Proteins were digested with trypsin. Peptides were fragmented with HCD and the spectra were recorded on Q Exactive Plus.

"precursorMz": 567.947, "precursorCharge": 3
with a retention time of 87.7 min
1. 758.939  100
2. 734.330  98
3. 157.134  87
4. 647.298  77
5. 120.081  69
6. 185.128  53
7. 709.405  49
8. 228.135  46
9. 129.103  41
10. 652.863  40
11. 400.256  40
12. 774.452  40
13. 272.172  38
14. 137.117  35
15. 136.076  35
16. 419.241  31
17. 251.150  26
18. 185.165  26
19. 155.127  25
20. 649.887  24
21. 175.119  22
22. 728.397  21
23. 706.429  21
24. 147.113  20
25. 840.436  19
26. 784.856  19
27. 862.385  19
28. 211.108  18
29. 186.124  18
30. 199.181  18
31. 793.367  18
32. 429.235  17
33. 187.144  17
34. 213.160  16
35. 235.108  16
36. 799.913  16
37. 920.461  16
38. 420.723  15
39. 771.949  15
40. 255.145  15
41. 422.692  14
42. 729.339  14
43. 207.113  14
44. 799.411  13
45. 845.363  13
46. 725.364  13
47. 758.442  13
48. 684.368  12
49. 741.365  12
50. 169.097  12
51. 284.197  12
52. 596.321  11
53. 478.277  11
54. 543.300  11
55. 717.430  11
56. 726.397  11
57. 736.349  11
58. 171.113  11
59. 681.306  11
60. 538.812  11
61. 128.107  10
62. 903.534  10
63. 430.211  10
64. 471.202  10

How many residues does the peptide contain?
Number of residues: 13.

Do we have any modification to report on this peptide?
Yes. Modification list: N-ethylmaleimide on C10.

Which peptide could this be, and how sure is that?
VQIHTFNQSC[+125.0477]FPR
Probability: 99%
Competing matches: none

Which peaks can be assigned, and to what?
- imm(F), 120.08
- y1, 175.12
- b2-NH3, 211.11
- b2, 228.14
- y2-NH3, 255.15
- y2, 272.17
- y3, 419.24
- b7^2+, 420.72
- y6-H2O^2+, 422.69
- b4, 478.28
- y4, 647.30
- y10^2+, 681.31
- b6, 726.40
- y11-NH3^2+, 729.34
- y5, 734.33
- y12-NH3^2+, 793.37
- b7, 840.44
- y6-NH3, 845.36
- y6, 862.39

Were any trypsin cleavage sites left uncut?
It has none.

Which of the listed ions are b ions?
b2, b4, b6 and b7.

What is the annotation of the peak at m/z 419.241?
The peak at m/z 419.241 is y3: the last 3 residues (FPR), charge 1+.

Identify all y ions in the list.
y1, y2, y3, y4, y5, y6 and y10.